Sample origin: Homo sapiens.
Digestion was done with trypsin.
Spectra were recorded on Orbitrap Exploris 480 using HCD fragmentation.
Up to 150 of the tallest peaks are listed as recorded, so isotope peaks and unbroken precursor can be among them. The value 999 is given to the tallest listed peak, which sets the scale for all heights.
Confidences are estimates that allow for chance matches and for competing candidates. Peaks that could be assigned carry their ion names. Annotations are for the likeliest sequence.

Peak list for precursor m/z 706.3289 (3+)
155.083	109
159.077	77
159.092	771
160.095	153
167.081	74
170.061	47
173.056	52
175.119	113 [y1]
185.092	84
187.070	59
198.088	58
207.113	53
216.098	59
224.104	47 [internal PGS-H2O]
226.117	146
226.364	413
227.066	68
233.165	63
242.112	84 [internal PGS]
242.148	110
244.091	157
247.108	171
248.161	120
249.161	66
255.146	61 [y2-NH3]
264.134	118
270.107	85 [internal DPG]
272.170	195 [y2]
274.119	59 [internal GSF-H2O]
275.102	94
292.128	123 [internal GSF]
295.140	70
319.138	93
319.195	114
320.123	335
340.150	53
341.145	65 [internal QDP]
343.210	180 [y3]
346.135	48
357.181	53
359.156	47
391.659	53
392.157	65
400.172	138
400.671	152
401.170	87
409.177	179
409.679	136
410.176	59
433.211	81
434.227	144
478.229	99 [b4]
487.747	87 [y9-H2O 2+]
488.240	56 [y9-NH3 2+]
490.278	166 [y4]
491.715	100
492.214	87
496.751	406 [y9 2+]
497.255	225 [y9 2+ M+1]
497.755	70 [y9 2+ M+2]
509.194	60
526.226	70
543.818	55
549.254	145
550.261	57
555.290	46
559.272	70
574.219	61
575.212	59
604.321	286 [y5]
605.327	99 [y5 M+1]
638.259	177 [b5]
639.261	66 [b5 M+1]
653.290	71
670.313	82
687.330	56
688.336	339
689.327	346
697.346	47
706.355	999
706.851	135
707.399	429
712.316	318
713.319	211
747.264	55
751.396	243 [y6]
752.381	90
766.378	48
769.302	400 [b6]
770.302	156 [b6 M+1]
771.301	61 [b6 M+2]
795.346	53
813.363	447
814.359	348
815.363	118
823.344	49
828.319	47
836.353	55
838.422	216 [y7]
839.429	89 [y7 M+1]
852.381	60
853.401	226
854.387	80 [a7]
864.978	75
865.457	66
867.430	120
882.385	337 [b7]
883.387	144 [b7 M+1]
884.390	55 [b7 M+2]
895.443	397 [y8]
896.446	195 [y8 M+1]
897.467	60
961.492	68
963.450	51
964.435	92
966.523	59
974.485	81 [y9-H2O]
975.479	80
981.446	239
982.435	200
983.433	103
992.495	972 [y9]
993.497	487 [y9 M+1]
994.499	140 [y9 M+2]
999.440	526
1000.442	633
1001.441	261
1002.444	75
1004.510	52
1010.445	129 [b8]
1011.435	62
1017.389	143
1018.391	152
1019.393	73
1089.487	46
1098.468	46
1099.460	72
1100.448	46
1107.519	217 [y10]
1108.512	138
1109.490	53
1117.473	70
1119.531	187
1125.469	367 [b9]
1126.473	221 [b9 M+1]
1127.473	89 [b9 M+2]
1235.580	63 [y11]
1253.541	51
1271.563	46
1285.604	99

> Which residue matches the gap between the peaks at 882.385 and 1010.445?
Delta = 128.060; match: glutamine (Q) (residue mass 128.059).

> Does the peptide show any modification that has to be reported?
Yes, it has carbamidomethylation on C5.

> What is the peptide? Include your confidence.
  KAYDC[+57.0215]MLQDPGSFNFAPR (fairly high)

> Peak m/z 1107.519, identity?
Peak at m/z 1107.519, assigned y10: the last 10 residues (DPGSFNFAPR), charge 1+.